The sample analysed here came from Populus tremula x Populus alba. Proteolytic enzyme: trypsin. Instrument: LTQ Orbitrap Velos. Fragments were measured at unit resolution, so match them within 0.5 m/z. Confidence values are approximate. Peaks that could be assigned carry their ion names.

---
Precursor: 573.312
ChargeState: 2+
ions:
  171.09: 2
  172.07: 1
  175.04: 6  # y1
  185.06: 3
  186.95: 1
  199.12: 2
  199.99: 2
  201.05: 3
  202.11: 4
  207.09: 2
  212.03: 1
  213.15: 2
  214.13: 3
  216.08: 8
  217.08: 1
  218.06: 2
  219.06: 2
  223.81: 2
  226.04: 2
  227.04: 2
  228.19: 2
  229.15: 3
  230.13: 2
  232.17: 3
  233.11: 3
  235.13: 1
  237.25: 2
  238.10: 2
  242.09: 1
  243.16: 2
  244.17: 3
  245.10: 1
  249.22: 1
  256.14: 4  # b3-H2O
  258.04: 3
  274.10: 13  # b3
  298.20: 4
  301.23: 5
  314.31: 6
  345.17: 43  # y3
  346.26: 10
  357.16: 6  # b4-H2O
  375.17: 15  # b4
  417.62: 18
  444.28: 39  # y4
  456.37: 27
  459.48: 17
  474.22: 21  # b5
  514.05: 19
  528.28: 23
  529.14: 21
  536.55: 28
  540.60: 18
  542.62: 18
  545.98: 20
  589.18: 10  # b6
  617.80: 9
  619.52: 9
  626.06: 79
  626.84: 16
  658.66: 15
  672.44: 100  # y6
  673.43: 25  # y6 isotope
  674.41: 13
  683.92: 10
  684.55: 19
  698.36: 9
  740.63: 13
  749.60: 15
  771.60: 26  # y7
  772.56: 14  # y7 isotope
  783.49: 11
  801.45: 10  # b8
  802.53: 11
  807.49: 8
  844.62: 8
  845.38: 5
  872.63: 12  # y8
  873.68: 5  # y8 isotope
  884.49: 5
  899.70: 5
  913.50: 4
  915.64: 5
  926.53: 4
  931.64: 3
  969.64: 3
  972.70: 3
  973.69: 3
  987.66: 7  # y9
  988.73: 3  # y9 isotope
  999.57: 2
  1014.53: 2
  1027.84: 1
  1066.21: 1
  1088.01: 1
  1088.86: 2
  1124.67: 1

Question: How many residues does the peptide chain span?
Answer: 11 residues in total.

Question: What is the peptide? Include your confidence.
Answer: TGDTVDIVGLR - 0.99